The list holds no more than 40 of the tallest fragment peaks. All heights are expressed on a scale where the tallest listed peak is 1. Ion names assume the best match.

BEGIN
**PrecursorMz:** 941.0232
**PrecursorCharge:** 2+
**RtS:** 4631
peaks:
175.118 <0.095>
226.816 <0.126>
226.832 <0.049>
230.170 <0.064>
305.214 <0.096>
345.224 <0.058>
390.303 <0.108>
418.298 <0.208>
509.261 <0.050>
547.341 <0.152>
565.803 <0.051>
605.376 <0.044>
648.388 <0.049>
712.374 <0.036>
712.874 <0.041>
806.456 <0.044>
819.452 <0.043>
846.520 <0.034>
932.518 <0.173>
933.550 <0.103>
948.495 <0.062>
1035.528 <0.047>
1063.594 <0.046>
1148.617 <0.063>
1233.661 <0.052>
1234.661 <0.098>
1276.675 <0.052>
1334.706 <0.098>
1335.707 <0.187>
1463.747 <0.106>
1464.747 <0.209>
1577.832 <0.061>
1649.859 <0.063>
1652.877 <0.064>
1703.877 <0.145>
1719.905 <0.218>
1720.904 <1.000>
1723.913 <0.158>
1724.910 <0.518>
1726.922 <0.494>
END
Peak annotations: 175.12 is y1; 305.21 is tag ion; 345.22 is y3; 390.30 is a1; 418.30 is b1; 547.34 is b2; 605.38 is y5; 648.39 is b3; 819.45 is b5; 846.52 is y7; 932.52 is precursor-NH3++; 933.55 is y8; 948.50 is b6; 1035.53 is b7; 1148.62 is b8; 1233.66 is y11; 1276.68 is b9; 1334.71 is y12; 1463.75 is y13
Interpretation: [TMTpro]-LETGNESLQFIAVR
Certainty: 99%
Modifications: a TMTpro tag on the N-terminus
Formula: C77[13C]7H138N20[15N]2O26
Explained intensity: 31%
Stretches of unproven order: G4-N5, F10-I11, A12-V13

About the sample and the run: Protein cleavage by trypsin. Recorded on Orbitrap Fusion Lumos.